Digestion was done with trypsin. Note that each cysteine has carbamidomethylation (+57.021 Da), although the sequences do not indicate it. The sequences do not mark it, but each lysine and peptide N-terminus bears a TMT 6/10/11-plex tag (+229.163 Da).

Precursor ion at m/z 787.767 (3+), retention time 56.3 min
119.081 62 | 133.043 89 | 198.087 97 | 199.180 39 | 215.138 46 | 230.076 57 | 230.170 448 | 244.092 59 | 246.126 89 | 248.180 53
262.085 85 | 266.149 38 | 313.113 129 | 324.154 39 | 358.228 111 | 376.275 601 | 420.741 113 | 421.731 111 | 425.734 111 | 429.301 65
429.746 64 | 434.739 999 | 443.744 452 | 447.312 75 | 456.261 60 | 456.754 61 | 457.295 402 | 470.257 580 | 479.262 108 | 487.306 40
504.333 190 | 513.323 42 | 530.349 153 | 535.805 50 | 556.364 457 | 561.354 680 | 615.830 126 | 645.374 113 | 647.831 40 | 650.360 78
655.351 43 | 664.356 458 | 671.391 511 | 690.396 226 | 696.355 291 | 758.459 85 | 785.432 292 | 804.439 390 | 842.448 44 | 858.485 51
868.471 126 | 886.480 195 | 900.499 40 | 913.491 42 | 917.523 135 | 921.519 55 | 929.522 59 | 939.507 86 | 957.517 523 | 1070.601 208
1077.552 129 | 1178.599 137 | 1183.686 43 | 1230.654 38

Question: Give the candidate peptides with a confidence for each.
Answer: GAVVDNTALLTCLNEGQK [firm]

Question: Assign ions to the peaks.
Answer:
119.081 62 unknown | 133.043 89 immonium C(cam) | 198.087 97 unknown | 199.180 39 unknown | 215.138 46 internal-LT | 230.076 57 internal-DN | 230.170 448 intact tag | 244.092 59 internal-NE | 246.126 89 unknown | 248.180 53 unknown
262.085 85 internal-TC | 266.149 38 unknown | 313.113 129 unknown | 324.154 39 unknown | 358.228 111 b2 | 376.275 601 y1 | 420.741 113 unknown | 421.731 111 unknown | 425.734 111 unknown | 429.301 65 a3
429.746 64 unknown | 434.739 999 unknown | 443.744 452 unknown | 447.312 75 unknown | 456.261 60 unknown | 456.754 61 unknown | 457.295 402 b3 | 470.257 580 unknown | 479.262 108 unknown | 487.306 40 y2-NH3
504.333 190 y2 | 513.323 42 unknown | 530.349 153 unknown | 535.805 50 unknown | 556.364 457 b4 | 561.354 680 y3 | 615.830 126 unknown | 645.374 113 unknown | 647.831 40 unknown | 650.360 78 unknown
655.351 43 unknown | 664.356 458 unknown | 671.391 511 b5 | 690.396 226 y4 | 696.355 291 unknown | 758.459 85 unknown | 785.432 292 b6 | 804.439 390 y5 | 842.448 44 unknown | 858.485 51 a7
868.471 126 b7-H2O | 886.480 195 b7 | 900.499 40 y6-NH3 | 913.491 42 unknown | 917.523 135 y6 | 921.519 55 unknown | 929.522 59 a8 | 939.507 86 b8-H2O | 957.517 523 b8 | 1070.601 208 b9
1077.552 129 y7 | 1178.599 137 y8 | 1183.686 43 b10 | 1230.654 38 unknown

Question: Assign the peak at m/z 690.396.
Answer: The peak at m/z 690.396 belongs to y4, i.e. the last 4 residues (EGQK), charge 1+.